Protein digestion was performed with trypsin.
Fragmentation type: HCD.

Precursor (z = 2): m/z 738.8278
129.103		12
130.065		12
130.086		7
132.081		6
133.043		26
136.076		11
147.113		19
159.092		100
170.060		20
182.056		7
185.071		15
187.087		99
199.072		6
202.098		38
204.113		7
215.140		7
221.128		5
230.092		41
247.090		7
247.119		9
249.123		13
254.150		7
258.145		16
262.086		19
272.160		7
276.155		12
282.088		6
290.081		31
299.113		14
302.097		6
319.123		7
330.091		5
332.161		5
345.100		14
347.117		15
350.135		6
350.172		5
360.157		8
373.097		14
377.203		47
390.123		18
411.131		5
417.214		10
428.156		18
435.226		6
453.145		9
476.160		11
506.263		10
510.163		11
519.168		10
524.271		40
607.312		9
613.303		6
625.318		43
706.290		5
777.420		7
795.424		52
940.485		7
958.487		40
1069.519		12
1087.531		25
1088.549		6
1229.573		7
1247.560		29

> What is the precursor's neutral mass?
Taking the proton mass 1.00728 off the m/z and then multiplying by 2 gives 1475.641 Da.

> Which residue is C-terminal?
Lysine (K)

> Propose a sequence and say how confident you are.
[Carbamyl]-WC[Carbamidomethyl]EYGLTFTEK [0.99]

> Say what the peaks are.
159.092 imm W, 795.424 y7, 377.203 y3, 625.318 y5, 230.092 b1, 958.487 y8, 524.271 y4, 202.098 a1, 290.081 C[Carbamidomethyl]E internal, 1247.560 y10, 133.043 imm C(cam), 1087.531 y9, 147.113 y1, 262.086 C[Carbamidomethyl]E-CO internal, 390.123 b2, 258.145 y2-H2O, 249.123 TF internal, 276.155 y2, 1069.519 y9-H2O, 129.103 y1-H2O, 136.076 imm Y, 510.163 C[Carbamidomethyl]EYG internal, 506.263 y4-H2O, 519.168 b3, 453.145 C[Carbamidomethyl]EY internal, 607.312 y5-H2O, 777.420 y7-H2O, 272.160 GLT internal, 215.140 LT internal, 940.485 y8-H2O, 130.086 y1-NH3, 254.150 GLT-H2O internal, 435.226 YGLT internal, 350.135 EYG internal, 221.128 TF-CO internal, 350.172 TFT internal, 332.161 TFT-H2O internal

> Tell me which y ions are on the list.
y1, y2, y3, y4, y5, y7, y8, y9 and y10.

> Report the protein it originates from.
Non-selective voltage-gated ion channel VDAC2 (VDAC2, P45880), residues 75 to 85.

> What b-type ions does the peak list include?
b1, b2 and b3.

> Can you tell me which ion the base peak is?
The m/z 159.092 peak is imm W, meaning the immonium ion of tryptophan.